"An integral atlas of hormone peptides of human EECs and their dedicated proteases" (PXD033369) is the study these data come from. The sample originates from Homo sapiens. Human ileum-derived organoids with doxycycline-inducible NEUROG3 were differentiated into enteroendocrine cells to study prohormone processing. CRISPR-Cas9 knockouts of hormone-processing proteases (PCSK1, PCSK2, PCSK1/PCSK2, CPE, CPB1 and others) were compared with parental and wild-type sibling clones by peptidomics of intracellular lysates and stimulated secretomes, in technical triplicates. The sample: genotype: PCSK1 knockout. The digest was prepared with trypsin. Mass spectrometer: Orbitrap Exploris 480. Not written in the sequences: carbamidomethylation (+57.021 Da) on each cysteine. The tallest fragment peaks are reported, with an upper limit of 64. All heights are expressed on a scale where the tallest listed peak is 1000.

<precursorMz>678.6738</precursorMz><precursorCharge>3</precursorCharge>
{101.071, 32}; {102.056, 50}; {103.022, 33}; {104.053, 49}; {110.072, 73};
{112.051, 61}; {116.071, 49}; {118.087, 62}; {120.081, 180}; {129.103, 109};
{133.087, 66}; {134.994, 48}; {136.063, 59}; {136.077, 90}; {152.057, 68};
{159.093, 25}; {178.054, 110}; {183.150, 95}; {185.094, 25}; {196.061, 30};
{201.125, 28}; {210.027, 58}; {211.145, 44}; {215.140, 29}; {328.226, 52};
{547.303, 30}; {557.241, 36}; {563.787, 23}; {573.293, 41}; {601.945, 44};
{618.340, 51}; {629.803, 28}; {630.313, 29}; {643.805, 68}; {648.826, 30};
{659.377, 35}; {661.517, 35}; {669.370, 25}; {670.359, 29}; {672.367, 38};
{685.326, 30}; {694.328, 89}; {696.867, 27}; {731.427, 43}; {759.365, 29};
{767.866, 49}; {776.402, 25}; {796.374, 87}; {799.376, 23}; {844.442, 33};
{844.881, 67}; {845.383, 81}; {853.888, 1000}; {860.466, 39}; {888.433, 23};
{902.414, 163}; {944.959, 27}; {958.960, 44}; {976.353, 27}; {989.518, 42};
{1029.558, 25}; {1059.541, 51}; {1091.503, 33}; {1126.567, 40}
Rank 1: RYNLAIEEHCTFGDPIV
Est. probability: 0.99
Alternative assignments: none in contention
Elemental formula: C90H136N24O28S
Monoisotopic mass: 2032.9677 Da
Error: +15.7 ppm
Backbone bonds with an ion: 13 of 16
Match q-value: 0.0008
Protein match: Cathepsin Z (CTSZ, Q9UBR2)
Position in protein: 287-303
Taxon: Homo sapiens
Order not shown by the fragments: R1-L4
Assignments:
- imm(E), 102.056
- imm(H), 110.072
- y1, 118.087
- imm(F), 120.081
- imm(Y), 136.077
- int. PI-CO, 183.150
- int. PI, 211.145
- y3, 328.226
- b4, 547.303
- b9++, 563.787
- b5, 618.340
- b10++, 643.805
- b11-H2O++, 685.326
- b11++, 694.328
- b6, 731.427
- b12++, 767.866
- b13++, 796.374
- b14-H2O++, 844.881
- b14-NH3++, 845.383
- b14++, 853.888
- b7, 860.466
- b15++, 902.414
- b16++, 958.960
- b8, 989.518
- b9, 1126.567